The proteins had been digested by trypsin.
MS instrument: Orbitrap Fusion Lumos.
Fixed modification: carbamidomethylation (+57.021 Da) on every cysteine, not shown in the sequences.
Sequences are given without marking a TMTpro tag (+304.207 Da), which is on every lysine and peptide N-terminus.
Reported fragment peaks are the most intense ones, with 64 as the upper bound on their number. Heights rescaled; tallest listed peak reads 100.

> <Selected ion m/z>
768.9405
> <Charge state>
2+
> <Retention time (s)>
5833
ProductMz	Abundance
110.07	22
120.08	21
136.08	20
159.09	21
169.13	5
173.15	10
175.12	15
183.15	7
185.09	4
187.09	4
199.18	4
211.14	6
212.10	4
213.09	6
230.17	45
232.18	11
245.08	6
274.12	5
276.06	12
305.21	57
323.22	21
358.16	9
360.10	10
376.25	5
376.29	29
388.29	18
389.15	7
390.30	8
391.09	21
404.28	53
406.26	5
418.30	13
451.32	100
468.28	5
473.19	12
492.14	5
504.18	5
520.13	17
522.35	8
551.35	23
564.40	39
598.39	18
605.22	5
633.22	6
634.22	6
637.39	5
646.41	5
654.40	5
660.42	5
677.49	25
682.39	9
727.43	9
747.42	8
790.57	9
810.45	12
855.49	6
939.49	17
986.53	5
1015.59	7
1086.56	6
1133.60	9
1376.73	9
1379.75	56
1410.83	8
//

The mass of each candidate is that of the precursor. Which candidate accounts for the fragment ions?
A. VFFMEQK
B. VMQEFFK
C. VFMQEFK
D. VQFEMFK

Answer: C, VFMQEFK.

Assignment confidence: high
Fragment ions: 120.08 F immonium, 305.21 cleaved tag, 376.29 a1, 389.15 MQE internal, 404.28 b1, 451.32 y1, 551.35 b2, 598.39 y2, 654.40 a3, 682.39 b3, 727.43 y3, 810.45 b4, 855.49 y4, 939.49 b5, 986.53 y5, 1086.56 b6, 1133.60 y6